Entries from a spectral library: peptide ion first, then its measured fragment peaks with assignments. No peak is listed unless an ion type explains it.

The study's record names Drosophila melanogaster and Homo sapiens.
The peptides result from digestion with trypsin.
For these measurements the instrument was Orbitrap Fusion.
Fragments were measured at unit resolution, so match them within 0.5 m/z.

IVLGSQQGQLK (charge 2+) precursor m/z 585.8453
129.12 (883) y1-H2O
147.09 (395) y1
185.13 (1000) a2
213.18 (564) b2
260.10 (170) y2
326.15 (135) b3
370.22 (120) y3-H2O
445.23 (213) y4
479.84 (249) y9 2+
556.20 (123) y5-NH3
701.24 (160) y6
788.29 (191) y7
845.28 (628) y8
846.30 (275) y8 isotope
958.32 (656) y9
959.32 (337) y9 isotope
Estimated probability: 99%

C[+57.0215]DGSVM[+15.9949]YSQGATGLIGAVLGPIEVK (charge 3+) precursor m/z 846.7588
136.05 (71) imm Y
147.03 (95) y1
246.11 (85) y2
357.14 (199) y3-H2O
375.18 (105) y3
585.26 (299) y5
586.26 (125) y5 isotope
628.21 (113) b12-H2O 2+
637.39 (71) b12 2+
642.33 (1000) y6
643.29 (420) y6 isotope
656.55 (349) b13-H2O 2+
665.87 (331) b13 2+
713.37 (82) b14-H2O 2+
719.43 (379) y15 2+
722.31 (216) b14 2+
755.39 (336) y7
756.30 (188) y7 isotope
829.24 (94) b7
854.41 (193) y8
925.38 (173) y9
926.42 (80) y9 isotope
982.48 (589) y10
983.46 (340) y10 isotope
1095.48 (205) y11
1096.55 (70) y11 isotope
Estimated probability: 99%

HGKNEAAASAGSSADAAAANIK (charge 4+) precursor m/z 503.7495
129.09 (1000) y1-H2O
147.09 (406) y1
260.15 (240) y2
374.21 (232) y3
433.75 (425) b9 2+
445.26 (541) y4
469.26 (332) b10 2+
497.87 (460) b11 2+
516.25 (858) y5
517.20 (349) y5 isotope
541.38 (311) b12 2+
584.75 (407) b13 2+
587.22 (898) y6
611.25 (275) b14-H2O 2+
637.28 (233) b6
658.27 (519) y7
677.81 (633) b15 2+
773.33 (488) y8
774.26 (214) y8 isotope
Estimated probability: 99%

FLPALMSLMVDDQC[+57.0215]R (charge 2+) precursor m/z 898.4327
175.12 (518) y1
233.10 (857) a2
261.05 (536) b2
358.04 (465) b3
429.12 (656) b4
463.06 (789) y3
542.15 (561) b5
578.00 (471) y4
693.10 (588) y5
760.17 (525) b7
768.53 (519) y13 2+
792.25 (785) y6
923.25 (1000) y7
1123.33 (841) y9
Estimated probability: 99%

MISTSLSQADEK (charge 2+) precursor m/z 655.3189
129.07 (227) y1-H2O
147.13 (101) y1
217.07 (1000) a2
245.05 (713) b2
258.15 (113) y2-H2O
276.15 (78) y2
332.18 (75) b3
462.17 (85) y4
590.17 (71) y5
646.50 (136) prec-H2O 2+
677.20 (228) y6
678.17 (56) y6 isotope
790.33 (132) y7
877.31 (168) y8
878.27 (65) y8 isotope
978.38 (150) y9
1047.39 (56) y10-H2O
1065.39 (545) y10
1066.41 (284) y10 isotope
Estimated probability: 99%

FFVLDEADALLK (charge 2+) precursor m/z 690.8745
147.05 (45) y1
260.17 (77) y2
267.08 (913) a2
295.04 (1000) b2
373.22 (65) y3
394.07 (222) b3
395.08 (31) b3 isotope
444.22 (137) y4
445.19 (39) y4 isotope
559.22 (68) y5
560.22 (25) y5 isotope
630.23 (108) y6
631.20 (42) y6 isotope
759.27 (149) y7
760.30 (53) y7 isotope
874.29 (482) y8
875.26 (141) y8 isotope
969.34 (24) y9-H2O
987.36 (621) y9
988.31 (263) y9 isotope
1086.45 (419) y10
1087.44 (224) y10 isotope
1233.58 (31) y11
Estimated probability: 99%